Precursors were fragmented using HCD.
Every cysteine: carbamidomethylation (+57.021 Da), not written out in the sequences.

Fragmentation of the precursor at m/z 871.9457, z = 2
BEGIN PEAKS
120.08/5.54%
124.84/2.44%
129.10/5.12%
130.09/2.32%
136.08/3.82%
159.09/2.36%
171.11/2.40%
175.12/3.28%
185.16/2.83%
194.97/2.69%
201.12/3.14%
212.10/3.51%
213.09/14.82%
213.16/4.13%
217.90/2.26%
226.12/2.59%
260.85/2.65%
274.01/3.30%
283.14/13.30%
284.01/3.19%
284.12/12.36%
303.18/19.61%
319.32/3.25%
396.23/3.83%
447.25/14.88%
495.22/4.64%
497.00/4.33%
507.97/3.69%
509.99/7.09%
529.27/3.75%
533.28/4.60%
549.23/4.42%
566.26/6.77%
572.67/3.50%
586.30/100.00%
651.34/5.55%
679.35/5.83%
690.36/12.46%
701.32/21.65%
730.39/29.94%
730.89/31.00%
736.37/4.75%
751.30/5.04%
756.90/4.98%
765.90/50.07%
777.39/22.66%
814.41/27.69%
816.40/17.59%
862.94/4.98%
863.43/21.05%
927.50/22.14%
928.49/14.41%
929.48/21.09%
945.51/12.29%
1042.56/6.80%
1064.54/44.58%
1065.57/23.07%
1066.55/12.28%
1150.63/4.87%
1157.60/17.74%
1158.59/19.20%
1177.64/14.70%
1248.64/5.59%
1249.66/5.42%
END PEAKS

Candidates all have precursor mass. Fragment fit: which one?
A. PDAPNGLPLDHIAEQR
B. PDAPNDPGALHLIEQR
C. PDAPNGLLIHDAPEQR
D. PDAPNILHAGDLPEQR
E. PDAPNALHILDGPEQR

Best fit: E
The b and y ions that match come to 7 for A, 7 for B, 8 for C, 10 for D and 20 for E.

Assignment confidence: firm
Assigned peaks: 586.30 [y5], 765.90 [y14^2], 1064.54 [y9], 730.89 [y13^2+i], 730.39 [y13^2], 814.41 [y7], 927.50 [y8], 701.32 [y6], 929.48 [b9], 863.43 [precursor-17^2], 303.18 [y2], 1157.60 [b11], 816.40 [b8], 213.09 [b2], 1177.64 [y10], 283.14 [APN internal], 284.12 [b3], 1042.56 [b10], 566.26 [b6], 679.35 [b7], 651.34 [a7], 862.94 [precursor-18^2], 756.90 [y14-18^2], 495.22 [b5], 533.28 [PNALH internal], 549.23 [b6-17], 396.23 [PNAL internal], 529.27 [y4], 212.10 [PN internal], 175.12 [y1]